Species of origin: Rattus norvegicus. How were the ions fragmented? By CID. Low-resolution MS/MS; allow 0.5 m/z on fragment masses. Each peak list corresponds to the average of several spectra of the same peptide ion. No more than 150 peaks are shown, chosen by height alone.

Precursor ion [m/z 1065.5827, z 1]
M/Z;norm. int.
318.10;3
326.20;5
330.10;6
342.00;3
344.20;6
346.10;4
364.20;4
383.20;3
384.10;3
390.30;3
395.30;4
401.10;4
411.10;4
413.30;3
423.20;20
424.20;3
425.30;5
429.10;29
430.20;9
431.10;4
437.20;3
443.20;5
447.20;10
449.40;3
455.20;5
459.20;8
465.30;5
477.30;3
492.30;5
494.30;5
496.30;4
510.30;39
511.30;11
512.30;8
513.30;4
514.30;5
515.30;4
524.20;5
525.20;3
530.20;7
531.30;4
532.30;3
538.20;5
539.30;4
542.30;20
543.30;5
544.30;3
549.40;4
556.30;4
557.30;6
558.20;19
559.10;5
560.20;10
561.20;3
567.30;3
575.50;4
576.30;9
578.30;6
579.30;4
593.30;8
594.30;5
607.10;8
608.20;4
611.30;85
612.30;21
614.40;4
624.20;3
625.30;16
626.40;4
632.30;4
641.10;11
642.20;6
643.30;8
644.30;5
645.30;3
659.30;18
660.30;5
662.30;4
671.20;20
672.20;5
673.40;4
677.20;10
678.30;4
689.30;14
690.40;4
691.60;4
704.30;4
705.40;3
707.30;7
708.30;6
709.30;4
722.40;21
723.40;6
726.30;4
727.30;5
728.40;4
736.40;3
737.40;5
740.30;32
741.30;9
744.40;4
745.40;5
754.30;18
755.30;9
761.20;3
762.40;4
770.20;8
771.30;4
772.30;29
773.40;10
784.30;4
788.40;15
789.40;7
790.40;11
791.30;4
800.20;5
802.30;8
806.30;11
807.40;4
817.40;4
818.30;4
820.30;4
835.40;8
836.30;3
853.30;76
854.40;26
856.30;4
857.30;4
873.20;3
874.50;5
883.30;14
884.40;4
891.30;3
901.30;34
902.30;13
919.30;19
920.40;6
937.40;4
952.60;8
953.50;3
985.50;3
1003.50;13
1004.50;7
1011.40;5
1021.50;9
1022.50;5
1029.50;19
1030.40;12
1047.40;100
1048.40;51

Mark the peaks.
423.20 y3, 510.30 y4, 611.30 y5, 740.30 y6, 853.30 y7, 643.30 b6, 790.40 b7, 919.30 b8, 722.40 y6-H2O, 625.30 b6-H2O, 772.30 b7-H2O, 901.30 b8-H2O, 1047.40 p-H2O, 424.20 y3+i, 511.30 y4+i, 612.30 y5+i, 626.40 b6-H2O+i, 723.40 y6-H2O+i, 741.30 y6+i, 773.40 b7-H2O+i, 791.30 b7+i, 854.40 y7+i, 902.30 b8-H2O+i, 920.40 b8+i

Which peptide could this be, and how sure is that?
  IVLETSFEK (confident)

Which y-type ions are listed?
y3, y4, y5, y6 and y7.

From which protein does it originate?
Sulfotransferase 1C2A (Sult1c2a, Q9WUW9), residues 224 to 232 (other genes whose proteins hold it: 1).

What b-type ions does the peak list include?
b6, b7 and b8.